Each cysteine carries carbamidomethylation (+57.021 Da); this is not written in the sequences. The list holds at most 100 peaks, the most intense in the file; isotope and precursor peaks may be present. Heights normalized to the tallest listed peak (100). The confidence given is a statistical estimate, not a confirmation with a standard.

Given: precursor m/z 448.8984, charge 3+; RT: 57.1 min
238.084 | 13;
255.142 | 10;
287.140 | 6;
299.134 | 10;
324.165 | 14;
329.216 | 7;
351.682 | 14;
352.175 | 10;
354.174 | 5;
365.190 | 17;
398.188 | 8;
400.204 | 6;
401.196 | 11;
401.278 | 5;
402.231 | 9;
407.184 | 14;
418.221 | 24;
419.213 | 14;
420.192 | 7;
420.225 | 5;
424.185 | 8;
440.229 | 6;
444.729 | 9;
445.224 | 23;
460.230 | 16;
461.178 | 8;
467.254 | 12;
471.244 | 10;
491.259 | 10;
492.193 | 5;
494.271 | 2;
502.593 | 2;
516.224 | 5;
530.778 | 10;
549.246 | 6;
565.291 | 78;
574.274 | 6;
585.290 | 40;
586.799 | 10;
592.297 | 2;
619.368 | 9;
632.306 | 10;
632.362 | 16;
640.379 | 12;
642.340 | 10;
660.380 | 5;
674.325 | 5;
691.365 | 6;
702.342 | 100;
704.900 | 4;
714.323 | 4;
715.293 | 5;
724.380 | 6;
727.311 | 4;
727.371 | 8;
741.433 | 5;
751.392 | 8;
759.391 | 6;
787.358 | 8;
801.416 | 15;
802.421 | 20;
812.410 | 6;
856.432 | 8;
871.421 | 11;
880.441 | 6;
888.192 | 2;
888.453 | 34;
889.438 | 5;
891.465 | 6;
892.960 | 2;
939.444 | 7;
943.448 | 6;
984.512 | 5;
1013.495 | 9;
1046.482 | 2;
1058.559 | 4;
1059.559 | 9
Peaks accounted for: 418.221 y3 +WGR, 565.291 y4 +F, 702.342 y5 +H, 351.682 y5²⁺, 801.416 y6 +V, 888.453 y7 +S, 444.729 y7²⁺, 1058.559 y9 +GL, 287.140 b3 +ASQ, 401.196 y3-NH3, 871.421 y7-NH3, 984.512 y8-NH3
Putative IDs:
1. ASQGLSVHFWGR 99%
Error: -0.1 ppm
Cleavages seen: 6 of 11
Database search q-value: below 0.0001

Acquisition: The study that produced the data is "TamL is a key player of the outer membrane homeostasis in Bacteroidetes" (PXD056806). The sample analysed here came from Flavobacterium johnsoniae. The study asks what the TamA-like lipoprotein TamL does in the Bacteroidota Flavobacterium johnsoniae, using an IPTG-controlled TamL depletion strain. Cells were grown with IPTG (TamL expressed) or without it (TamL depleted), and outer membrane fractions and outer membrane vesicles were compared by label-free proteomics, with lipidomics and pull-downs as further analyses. Recorded for this sample: medium: CYE medium. Protease: trypsin. The data come from timsTOF Pro.